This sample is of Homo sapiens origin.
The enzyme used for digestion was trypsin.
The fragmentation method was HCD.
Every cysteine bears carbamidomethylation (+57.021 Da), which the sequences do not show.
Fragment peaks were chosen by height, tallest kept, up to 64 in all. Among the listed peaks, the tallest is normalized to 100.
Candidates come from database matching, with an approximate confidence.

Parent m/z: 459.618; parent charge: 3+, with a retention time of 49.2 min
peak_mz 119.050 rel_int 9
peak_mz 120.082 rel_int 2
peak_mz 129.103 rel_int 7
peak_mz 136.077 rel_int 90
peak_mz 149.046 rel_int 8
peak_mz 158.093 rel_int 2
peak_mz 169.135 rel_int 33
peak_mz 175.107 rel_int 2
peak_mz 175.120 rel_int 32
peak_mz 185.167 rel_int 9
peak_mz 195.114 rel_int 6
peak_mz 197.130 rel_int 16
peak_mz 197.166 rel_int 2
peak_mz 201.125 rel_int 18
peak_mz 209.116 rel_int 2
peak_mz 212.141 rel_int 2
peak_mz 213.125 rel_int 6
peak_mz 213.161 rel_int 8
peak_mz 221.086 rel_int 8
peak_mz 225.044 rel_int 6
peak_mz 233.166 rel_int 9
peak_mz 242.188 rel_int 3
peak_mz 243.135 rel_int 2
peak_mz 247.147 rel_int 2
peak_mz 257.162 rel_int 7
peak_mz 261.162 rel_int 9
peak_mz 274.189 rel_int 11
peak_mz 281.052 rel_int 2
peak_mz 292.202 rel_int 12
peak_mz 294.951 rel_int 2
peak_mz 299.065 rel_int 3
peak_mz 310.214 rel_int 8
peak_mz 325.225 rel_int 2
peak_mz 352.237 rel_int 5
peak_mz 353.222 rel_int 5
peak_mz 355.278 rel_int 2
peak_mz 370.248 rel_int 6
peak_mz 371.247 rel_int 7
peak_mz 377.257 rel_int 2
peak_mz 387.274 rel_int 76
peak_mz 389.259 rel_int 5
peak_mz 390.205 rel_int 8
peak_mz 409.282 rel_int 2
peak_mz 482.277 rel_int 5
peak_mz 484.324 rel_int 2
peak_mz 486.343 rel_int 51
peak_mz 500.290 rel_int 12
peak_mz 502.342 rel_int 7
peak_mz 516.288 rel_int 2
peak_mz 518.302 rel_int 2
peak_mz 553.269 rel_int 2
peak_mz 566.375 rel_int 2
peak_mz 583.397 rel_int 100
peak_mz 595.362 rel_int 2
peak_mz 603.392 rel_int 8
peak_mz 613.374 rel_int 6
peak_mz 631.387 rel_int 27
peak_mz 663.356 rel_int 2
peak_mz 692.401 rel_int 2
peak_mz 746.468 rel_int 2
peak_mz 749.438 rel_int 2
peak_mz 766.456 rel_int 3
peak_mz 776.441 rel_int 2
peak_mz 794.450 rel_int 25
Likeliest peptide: KLFIQ(deam)YPVLVR
Est. probability: 99%
Mods: deamidation on Q5; Explained intensity: 82%; Bonds covered: 9 of 10; Source protein: GATOR1 complex protein DEPDC5 (DEPDC5, O75140); Taxon: Homo sapiens; Neutral mass: 1375.832 Da
Fragment annotation:
immonium F 120.082
immonium Y 136.077
y1-NH3 158.093
int(PV-CO) 169.135
y1 175.120
int(VL-CO) 185.167
int(PV) 197.130
int(VL) 213.161
int(LF-CO) 233.166
b2 242.188
int(IQ(deam)) 243.135
y2-NH3 257.162
int(LF) 261.162
y2 274.189
y5^2 292.202
int(PVL) 310.214
y3-NH3 370.248
b3-H2O 371.247
y3 387.274
b3 389.259
int(FIQ(deam)) 390.205
int(PVLV) 409.282
y4 486.343
b4 502.342
int(FIQ(deam)Y) 553.269
y5-NH3 566.375
y5 583.397
a5 603.392
b5-H2O 613.374
b5 631.387
y6 746.468
a6 766.456
b6-H2O 776.441
b6 794.450